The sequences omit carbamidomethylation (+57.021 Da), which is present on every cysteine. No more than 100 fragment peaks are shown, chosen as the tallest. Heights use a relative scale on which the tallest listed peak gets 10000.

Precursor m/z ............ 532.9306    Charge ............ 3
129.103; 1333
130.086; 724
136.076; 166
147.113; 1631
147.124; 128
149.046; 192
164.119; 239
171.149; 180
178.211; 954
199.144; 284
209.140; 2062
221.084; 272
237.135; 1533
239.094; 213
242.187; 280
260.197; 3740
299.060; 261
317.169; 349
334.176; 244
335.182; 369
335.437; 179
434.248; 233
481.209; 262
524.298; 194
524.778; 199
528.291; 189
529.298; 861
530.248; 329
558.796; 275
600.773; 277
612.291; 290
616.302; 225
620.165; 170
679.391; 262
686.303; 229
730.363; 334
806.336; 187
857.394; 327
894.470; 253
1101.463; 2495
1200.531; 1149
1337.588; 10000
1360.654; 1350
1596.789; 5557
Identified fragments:
ion	m/z
b11	1337.588
prec	1596.789
y2	260.197
a2	209.140
y1	147.113
b2	237.135
y11	1360.654
y1-H2O	129.103
y1-NH3	130.086
y12^2	730.363
b9^2	530.248
y2-H2O	242.187
y9^2	558.796
b4	481.209
y10^2	616.302
Y immonium	136.076
ID: HVEDGLRDHYDIK [near certain]
PTMs: none
Chemical formula: C69H105N21O23
Calculated monoisotopic mass: 1595.7692 Da
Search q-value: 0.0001
Precursor neutral mass: 1595.770 Da
Residues whose order the peaks leave open: G5-H9, Y10-D11

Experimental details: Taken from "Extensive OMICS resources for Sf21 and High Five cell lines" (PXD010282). Species listed for the study: Spodoptera frugiperda and Trichoplusia ni. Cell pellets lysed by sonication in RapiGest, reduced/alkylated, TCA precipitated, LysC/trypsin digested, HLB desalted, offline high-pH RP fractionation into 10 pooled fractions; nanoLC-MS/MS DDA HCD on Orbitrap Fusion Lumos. The digest was prepared with trypsin. Multiply charged fragments may be listed at their singly charged m/z, since the data were charge-deconvoluted.